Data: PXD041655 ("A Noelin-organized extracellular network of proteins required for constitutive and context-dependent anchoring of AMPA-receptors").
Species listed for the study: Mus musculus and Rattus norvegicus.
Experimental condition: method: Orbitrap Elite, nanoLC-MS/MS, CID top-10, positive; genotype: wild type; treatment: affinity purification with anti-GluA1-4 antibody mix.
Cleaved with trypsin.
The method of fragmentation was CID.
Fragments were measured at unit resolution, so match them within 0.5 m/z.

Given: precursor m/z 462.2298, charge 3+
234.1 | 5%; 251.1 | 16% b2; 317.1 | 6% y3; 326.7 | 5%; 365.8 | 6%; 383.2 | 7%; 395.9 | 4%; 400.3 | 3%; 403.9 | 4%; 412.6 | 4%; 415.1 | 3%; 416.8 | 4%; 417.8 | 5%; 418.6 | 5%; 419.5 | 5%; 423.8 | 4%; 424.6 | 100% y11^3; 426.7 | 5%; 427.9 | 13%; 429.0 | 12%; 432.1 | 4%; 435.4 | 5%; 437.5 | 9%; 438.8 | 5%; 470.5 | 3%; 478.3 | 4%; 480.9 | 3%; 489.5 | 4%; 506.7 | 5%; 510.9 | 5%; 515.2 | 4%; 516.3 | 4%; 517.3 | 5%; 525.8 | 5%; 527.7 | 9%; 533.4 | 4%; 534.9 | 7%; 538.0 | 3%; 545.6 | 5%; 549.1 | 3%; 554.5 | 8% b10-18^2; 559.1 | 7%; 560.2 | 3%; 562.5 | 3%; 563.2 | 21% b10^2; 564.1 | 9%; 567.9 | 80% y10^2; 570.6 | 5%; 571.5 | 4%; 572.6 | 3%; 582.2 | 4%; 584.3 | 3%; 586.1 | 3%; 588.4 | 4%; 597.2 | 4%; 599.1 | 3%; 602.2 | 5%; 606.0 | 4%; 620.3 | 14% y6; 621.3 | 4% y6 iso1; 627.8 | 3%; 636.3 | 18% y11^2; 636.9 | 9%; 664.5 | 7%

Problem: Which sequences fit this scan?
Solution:
- LHNREDSSEGIK | very high

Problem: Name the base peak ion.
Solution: That's y11^3 at m/z 424.6, in other words the last 11 residues (HNREDSSEGIK), charge 3+.

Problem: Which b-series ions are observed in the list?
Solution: b2 and b10.